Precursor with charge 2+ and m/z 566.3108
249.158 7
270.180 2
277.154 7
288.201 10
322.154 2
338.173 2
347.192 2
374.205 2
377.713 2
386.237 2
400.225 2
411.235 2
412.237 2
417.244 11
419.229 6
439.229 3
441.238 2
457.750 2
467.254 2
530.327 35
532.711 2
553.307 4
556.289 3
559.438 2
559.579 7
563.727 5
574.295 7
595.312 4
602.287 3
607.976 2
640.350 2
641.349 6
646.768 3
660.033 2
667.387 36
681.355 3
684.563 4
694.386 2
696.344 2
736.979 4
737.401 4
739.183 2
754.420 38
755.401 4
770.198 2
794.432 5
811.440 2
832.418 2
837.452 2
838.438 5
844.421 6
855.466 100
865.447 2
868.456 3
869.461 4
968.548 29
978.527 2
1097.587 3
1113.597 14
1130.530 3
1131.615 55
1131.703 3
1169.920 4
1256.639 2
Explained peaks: 288.201 is y(2) +IR | 417.244 is y(3) +E | 530.327 is y(4) +L | 667.387 is y(5) +H | 754.420 is y(6) +S | 377.713 is y(6)++ | 855.466 is y(7) +T | 968.548 is y(8) +L | 277.154 is b(2) +YL | 602.287 is b(5) +TSH | 844.421 is b(7) +LE | 837.452 is y(7)-H2O | 838.438 is y(7)-NH3 | 419.229 is y(7)-H2O++ | 249.158 is a(2) | 574.295 is a(5) | 1131.615 is prec | 439.229 is int LTSH
Possible identities:
  YLTSHLEIR [0.99]
Mods: none
Molecular formula: C51H82N14O15
Theoretical neutral mass: 1130.6084 Da
Error: -1.2 ppm
Matched intensity: 72%
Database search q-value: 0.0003
Protein's organism: Mus musculus
Observed mass: 1130.607 Da
Cleavage: one end was not made by the enzyme
Order taken from the database: I8-R9

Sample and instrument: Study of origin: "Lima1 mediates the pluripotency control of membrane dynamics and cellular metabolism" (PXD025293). Material from Mus musculus was analysed. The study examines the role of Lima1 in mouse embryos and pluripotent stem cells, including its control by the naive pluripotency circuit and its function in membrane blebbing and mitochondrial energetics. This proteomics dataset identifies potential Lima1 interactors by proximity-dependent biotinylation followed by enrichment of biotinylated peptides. Experimental condition: treatment: proximity-dependent biotinylation of Lima1 interactors; extract: anti-biotin antibody enrichment of biotinylated peptides. Digestion: trypsin. Measured on timsTOF Pro. These are deconvoluted peaks, so an ion of higher charge, the precursor included, can appear at its 1+ m/z.